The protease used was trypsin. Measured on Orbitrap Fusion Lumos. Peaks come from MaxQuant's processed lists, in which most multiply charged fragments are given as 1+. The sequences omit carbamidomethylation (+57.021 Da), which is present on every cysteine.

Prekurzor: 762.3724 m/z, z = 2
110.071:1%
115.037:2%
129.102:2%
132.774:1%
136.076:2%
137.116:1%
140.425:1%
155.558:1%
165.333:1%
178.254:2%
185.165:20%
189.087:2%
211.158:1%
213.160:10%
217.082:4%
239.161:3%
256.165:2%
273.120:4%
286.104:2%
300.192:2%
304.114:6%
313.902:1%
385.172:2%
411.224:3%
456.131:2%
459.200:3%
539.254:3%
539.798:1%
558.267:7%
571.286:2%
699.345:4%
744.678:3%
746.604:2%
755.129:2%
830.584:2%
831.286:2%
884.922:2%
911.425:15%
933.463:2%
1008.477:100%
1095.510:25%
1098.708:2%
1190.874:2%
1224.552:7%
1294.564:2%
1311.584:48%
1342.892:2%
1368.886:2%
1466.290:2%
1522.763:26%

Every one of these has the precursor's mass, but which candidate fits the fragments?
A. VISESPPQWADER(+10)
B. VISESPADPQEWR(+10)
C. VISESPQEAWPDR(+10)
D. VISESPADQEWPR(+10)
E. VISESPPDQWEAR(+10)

VISESPPDQWEAR(+10), choice E. b and y ions with a match: 7 for A, 7 for B, 7 for C, 7 for D and 10 for E.

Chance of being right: 0.99
Assignments:
* 185.165 = a2
* 189.087 = internal-SE-CO
* 213.160 = b2
* 217.082 = internal-SE
* 256.165 = y2
* 286.104 = internal-SES-H2O
* 300.192 = b3
* 304.114 = internal-SES
* 411.224 = b4-H2O
* 539.254 = y9-H2O^2
* 571.286 = y4
* 699.345 = y5
* 911.425 = y7
* 1008.477 = y8
* 1095.510 = y9
* 1224.552 = y10
* 1294.564 = y11-NH3
* 1311.584 = y11